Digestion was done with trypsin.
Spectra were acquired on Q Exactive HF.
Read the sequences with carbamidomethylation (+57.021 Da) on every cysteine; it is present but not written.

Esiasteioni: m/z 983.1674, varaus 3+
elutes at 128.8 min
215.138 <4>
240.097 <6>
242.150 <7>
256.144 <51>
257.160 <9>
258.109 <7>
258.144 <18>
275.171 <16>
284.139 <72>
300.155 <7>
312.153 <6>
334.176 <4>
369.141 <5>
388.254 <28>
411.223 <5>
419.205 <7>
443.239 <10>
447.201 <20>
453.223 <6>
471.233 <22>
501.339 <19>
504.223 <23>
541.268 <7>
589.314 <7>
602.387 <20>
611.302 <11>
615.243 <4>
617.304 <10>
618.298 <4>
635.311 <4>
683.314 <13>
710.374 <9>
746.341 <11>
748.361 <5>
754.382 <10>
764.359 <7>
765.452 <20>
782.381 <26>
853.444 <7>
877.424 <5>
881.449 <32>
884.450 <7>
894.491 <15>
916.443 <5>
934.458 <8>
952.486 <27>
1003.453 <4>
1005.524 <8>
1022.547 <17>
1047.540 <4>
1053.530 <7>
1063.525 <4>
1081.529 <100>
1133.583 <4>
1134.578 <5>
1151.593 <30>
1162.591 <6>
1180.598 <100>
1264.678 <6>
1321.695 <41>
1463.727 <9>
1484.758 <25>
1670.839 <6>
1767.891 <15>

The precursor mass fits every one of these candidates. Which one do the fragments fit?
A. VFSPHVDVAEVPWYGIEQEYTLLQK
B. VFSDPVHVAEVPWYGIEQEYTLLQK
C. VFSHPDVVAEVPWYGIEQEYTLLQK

VFSHPDVVAEVPWYGIEQEYTLLQK (C).

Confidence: very strong, 99%
Fragment annotation: 275.171 is y2 | 388.254 is y3 | 501.339 is y4 | 602.387 is y5 | 765.452 is y6 | 894.491 is y7 | 1022.547 is y8 | 1151.593 is y9 | 1264.678 is y10 | 1321.695 is y11 | 1484.758 is y12 | 1670.839 is y13 | 1767.891 is y14 | 884.450 is y14^2 | 334.176 is b3 | 471.233 is b4 | 683.314 is b6 | 782.381 is b7 | 881.449 is b8 | 952.486 is b9 | 1081.529 is b10 | 541.268 is b10^2 | 1180.598 is b11 | 1463.727 is b13 | 257.160 is y2-18 | 258.144 is y2-17 | 1005.524 is y8-17 | 1133.583 is y9-18 | 453.223 is b4-18 | 1063.525 is b10-18 | 1162.591 is b11-18 | 443.239 is a4 | 754.382 is a7 | 1053.530 is a10 | 215.138 is TL internal | 240.097 is EQ-18 internal | 242.150 is LQ internal | 256.144 is PW-28 internal | 258.109 is EQ internal | 284.139 is PW internal | 300.155 is VAE internal | 312.153 is PDV internal | 411.223 is PDVV internal | 447.201 is PWY internal | 504.223 is PWYG internal | 611.302 is PDVVAE internal | 617.304 is PWYGI internal | 1134.578 is y9-18 M+1